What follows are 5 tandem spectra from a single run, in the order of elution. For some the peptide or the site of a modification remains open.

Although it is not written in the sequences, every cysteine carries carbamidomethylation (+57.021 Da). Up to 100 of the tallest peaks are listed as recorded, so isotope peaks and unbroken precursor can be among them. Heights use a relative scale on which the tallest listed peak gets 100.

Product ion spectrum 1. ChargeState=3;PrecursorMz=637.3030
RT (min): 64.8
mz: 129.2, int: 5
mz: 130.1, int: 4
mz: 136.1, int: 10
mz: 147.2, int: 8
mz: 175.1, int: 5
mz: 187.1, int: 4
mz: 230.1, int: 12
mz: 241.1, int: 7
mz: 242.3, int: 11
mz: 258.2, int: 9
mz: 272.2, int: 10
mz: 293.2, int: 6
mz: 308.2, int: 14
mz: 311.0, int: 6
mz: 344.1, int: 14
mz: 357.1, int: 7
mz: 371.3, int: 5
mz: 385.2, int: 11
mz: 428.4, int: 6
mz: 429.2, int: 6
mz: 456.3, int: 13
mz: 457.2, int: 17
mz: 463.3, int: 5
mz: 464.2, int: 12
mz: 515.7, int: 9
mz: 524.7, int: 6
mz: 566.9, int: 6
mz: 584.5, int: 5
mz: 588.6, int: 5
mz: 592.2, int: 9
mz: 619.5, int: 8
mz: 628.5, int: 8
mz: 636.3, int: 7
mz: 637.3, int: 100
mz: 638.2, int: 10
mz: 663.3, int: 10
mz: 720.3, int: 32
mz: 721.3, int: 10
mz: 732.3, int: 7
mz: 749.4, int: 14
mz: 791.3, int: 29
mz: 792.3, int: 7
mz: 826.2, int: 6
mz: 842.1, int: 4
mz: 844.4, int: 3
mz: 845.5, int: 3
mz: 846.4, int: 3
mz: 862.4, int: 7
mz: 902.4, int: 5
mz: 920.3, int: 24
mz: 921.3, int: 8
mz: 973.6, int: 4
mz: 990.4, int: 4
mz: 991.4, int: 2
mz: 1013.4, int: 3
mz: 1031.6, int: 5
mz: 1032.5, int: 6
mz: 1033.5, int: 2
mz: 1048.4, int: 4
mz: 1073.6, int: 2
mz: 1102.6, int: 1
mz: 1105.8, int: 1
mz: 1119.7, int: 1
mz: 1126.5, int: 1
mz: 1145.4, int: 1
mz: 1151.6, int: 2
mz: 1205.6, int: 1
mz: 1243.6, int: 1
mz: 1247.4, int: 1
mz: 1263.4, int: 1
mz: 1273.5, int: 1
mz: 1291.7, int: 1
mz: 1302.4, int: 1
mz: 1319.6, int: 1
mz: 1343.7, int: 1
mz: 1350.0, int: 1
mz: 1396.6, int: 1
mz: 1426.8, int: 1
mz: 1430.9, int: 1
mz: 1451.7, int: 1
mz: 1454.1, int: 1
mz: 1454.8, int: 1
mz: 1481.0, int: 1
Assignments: 147.2 y1 +K | 463.3 y4 +GVC | 592.2 y5 +Q(+0.98) | 663.3 y6 +A | 720.3 y7 +G | 791.3 y8 +A | 920.3 y9 +E | 1048.4 y10 +Q | 524.7 y10^2+ | 230.1 b2 +TQ | 344.1 b3 +N | 457.2 b4 +I | 749.4 b6 +YE | 862.4 b7 +L | 990.4 b8 +Q | 1119.7 b9 +E | 129.2 y1-H2O | 902.4 y9-H2O | 515.7 y10-H2O^2+ | 732.3 b6-NH3 | 844.4 b7-H2O | 1102.6 b9-NH3 | 136.1 Imm-Y | 721.3 y7 M+1 | 792.3 y8 M+1 | 921.3 y9 M+1 | 991.4 b8 M+1
Best match: TQNIYELQEAGAQ(+0.98)GVCK
Confidence in the match: fairly confident, 90%

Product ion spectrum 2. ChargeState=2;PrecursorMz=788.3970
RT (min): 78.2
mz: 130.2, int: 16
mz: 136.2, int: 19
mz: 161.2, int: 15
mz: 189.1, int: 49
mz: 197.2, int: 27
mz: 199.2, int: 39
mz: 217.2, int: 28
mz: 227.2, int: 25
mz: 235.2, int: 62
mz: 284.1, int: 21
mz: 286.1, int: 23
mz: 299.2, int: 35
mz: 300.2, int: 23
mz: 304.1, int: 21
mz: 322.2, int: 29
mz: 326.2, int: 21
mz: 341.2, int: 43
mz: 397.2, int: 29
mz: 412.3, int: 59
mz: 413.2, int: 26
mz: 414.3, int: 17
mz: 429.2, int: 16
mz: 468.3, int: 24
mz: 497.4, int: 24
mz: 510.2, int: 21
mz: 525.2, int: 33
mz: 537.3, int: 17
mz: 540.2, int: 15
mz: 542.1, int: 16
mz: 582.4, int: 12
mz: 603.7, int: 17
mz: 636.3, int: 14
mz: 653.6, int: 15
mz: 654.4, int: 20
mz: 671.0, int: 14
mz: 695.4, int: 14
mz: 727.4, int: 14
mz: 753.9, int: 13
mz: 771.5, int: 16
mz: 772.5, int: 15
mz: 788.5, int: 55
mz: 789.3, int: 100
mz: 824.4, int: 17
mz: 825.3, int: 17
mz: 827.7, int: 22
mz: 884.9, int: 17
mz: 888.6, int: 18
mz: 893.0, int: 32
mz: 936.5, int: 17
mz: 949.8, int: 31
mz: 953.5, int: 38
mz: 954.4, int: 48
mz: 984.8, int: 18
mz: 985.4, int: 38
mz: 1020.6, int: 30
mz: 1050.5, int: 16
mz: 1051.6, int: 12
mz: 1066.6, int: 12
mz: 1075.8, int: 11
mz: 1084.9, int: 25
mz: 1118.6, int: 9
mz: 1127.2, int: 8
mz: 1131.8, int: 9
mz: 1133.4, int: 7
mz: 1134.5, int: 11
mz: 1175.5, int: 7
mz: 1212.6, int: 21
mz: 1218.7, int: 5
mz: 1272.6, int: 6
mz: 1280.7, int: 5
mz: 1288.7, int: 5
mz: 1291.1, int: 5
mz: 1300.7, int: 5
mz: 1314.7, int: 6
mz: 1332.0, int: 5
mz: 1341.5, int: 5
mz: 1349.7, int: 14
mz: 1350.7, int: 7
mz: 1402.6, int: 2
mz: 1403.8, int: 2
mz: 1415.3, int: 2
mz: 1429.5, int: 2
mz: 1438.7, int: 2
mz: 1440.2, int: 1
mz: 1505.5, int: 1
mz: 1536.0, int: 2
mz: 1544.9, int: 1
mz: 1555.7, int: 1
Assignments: 235.2 y2 +TD | 322.2 y3 +S | 510.2 y5 +ST | 1349.7 y13 | 227.2 b2 +IL | 341.2 b3 +N | 412.3 b4 +A | 653.6 b6 +LQ | 824.4 b8 +GN | 953.5 b9 +E | 1066.6 b10 +I | 1218.7 y12-NH3 | 636.3 b6-NH3 | 936.5 b9-NH3 | 199.2 a2 | 497.4 a5 | 1350.7 y13 M+1
Best match: ILNALQGNEISTSTD
Confidence in the match: confident, 99%

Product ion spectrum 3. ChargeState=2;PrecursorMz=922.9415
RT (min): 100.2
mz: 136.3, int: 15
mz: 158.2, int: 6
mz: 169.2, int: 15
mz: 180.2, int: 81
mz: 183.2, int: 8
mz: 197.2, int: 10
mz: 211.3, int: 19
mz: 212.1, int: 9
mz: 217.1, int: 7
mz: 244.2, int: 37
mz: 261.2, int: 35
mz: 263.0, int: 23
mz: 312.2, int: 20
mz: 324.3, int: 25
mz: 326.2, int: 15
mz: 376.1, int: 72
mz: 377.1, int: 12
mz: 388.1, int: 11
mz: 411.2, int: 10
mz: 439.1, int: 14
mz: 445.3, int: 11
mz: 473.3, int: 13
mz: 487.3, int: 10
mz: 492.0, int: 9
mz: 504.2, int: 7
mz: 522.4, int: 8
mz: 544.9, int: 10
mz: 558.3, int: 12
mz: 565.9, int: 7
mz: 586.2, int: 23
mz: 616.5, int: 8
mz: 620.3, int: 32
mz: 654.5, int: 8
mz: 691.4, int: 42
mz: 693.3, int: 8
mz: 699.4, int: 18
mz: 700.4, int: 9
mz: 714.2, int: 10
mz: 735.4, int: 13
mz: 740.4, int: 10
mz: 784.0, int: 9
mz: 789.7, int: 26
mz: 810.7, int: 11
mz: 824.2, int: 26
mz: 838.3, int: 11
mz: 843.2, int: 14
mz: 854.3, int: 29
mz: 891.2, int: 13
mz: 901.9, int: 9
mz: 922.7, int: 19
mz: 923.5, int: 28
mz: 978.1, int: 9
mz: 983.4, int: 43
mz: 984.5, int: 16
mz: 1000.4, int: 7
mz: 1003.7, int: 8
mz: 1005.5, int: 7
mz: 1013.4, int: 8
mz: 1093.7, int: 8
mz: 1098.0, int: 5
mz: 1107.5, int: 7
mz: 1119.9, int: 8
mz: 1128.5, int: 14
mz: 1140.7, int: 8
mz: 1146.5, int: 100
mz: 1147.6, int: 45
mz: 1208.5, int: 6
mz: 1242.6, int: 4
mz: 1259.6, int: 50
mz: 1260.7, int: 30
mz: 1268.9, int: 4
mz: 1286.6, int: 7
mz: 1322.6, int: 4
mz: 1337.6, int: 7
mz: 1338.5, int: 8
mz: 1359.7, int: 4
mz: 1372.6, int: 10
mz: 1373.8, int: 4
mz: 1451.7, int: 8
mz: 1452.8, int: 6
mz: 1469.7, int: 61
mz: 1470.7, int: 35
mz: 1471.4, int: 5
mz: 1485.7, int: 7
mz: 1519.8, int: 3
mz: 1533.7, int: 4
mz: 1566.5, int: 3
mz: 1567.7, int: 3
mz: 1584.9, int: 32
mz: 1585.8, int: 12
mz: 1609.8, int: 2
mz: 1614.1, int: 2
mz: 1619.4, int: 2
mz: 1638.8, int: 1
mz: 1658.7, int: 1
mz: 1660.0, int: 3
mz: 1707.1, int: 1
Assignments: 244.2 y2 +PK | 620.3 y5 +GTW(+31.99) | 691.4 y6 +A | 854.3 y7 +Y | 983.4 y8 +E | 1146.5 y9 +Y | 1259.6 y10 +L | 1372.6 y11 +L | 1469.7 y12 +P | 735.4 y12^2+ | 1584.9 y13 +D | 261.2 b2 +LM(+15.99) | 376.1 b3 +D | 473.3 b4 +P | 586.2 b5 +L | 699.4 b6 +L | 1128.5 y9-H2O | 1242.6 y10-NH3 | 1451.7 y12-H2O | 784.0 y13-H2O^2+ | 558.3 a5 | 445.3 a4 or y3-NH3 | 136.3 Imm-Y | 377.1 b3 M+1 | 700.4 b6 M+1 | 984.5 y8 M+1 | 1147.6 y9 M+1 | 1260.7 y10 M+1 | 1373.8 y11 M+1 | 1452.8 y12-H2O M+1 | 1470.7 y12 M+1 | 1585.8 y13 M+1
Best match: LM(+15.99)DPLLYEYAGTW(+31.99)PK
Confidence in the match: fairly confident, 90%

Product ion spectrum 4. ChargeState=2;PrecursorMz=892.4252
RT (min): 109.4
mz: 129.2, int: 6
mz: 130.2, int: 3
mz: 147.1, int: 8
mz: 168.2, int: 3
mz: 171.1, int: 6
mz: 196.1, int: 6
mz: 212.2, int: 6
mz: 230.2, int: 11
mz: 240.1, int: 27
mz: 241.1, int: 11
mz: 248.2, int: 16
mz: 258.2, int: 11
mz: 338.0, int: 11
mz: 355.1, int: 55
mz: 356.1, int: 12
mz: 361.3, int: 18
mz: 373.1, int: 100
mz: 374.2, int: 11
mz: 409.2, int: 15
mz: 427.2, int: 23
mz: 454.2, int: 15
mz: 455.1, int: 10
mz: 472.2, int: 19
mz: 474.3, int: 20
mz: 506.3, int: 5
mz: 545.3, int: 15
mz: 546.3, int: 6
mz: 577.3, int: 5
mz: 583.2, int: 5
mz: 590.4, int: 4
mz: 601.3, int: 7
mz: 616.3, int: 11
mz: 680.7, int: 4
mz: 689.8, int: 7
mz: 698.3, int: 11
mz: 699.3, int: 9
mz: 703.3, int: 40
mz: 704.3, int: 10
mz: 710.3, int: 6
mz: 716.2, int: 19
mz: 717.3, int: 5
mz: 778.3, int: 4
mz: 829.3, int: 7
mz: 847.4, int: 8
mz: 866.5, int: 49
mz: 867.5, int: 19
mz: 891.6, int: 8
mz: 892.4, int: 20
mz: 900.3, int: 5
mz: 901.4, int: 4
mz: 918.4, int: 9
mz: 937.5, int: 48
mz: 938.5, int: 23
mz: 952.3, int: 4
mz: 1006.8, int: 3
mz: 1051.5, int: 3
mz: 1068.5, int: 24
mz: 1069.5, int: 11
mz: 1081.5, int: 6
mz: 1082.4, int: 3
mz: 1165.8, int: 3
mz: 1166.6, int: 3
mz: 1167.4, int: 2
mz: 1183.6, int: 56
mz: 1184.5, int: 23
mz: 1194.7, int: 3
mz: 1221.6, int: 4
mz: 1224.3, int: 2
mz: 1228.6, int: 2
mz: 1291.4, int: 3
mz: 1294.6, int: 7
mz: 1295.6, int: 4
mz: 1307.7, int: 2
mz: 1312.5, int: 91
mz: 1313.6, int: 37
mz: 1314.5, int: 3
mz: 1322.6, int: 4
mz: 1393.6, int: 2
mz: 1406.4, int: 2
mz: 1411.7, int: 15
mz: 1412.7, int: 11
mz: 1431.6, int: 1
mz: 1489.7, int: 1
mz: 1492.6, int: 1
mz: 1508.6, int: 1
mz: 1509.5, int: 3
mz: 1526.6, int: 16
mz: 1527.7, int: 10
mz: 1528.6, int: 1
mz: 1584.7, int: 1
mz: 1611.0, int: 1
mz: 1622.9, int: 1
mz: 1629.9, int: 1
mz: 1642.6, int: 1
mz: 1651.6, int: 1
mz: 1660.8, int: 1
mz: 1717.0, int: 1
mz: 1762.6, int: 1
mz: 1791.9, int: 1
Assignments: no ion series assigned
Best match: none found

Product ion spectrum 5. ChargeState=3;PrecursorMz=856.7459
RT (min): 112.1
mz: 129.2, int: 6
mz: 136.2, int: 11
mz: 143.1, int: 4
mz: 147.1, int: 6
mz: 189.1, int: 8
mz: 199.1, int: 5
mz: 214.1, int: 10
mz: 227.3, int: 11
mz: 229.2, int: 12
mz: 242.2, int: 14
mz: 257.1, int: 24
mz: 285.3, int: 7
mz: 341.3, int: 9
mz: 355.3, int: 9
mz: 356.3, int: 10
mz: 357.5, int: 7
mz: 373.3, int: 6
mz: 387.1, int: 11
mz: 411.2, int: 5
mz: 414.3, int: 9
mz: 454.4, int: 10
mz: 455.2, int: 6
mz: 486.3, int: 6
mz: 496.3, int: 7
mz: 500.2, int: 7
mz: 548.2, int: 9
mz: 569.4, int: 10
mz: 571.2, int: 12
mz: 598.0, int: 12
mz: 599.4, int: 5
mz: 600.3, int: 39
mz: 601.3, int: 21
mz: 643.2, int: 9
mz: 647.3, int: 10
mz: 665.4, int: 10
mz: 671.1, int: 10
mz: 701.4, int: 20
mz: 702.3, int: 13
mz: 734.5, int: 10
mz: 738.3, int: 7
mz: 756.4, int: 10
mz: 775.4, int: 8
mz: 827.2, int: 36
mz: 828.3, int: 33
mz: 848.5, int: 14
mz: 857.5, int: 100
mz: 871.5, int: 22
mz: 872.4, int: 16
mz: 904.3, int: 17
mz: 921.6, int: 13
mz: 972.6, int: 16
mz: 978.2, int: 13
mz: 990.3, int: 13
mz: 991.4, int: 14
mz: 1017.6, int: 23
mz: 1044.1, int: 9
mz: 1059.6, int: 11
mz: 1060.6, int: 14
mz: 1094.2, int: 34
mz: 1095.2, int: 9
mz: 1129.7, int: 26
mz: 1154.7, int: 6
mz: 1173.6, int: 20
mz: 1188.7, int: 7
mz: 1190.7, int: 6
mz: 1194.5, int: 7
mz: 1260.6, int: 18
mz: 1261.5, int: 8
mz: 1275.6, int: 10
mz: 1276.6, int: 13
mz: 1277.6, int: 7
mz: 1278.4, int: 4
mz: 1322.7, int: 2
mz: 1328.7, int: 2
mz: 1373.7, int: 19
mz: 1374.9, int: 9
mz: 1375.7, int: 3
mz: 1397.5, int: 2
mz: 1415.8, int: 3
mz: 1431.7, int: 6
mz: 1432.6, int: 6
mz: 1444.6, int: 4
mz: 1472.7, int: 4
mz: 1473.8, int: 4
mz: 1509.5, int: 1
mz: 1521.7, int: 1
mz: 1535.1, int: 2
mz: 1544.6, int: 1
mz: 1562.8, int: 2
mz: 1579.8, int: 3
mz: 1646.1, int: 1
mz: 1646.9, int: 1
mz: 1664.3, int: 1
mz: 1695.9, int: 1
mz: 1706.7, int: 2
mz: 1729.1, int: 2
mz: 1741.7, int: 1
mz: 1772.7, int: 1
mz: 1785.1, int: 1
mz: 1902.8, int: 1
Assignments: 147.1 y1 +K | 600.3 y5 | 701.4 y6 +T | 871.5 y8 +GL | 972.6 y9 +T | 1059.6 y10 +S | 1188.7 y11 +E | 1275.6 y12 +S | 1431.7 y14 +GV | 1741.7 y16 +YF | 257.1 b2 +(+26.02)-ET | 643.2 b5 +PEC | 756.4 b6 +L | 827.2 b7 +A | 414.3 b7^2+ | 990.3 b8 +Y | 569.4 b9^2+ +F | 1194.5 b10 +G | 647.3 b11^2+ +V | 1509.5 b13 +SE | 356.3 y3-H2O | 738.3 b6-H2O | 229.2 y2-NH3 or a2 | 136.2 Imm-Y | 1432.6 y14 M+1
Best match: (+26.02)-ETPECLAYFGVSESTGLTPEQVK
Confidence in the match: tentative, 60%
Next best: something unlisted (tentative, 40%)

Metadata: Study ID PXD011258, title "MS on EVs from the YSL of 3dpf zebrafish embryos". Species sampled: Danio rerio. Conditions of this sample: material: extracellular vesicles. The peptides result from digestion with trypsin. Recorded with HCD fragmentation (instrument: LTQ Orbitrap). MS2 resolution: low (0.5 m/z tolerance).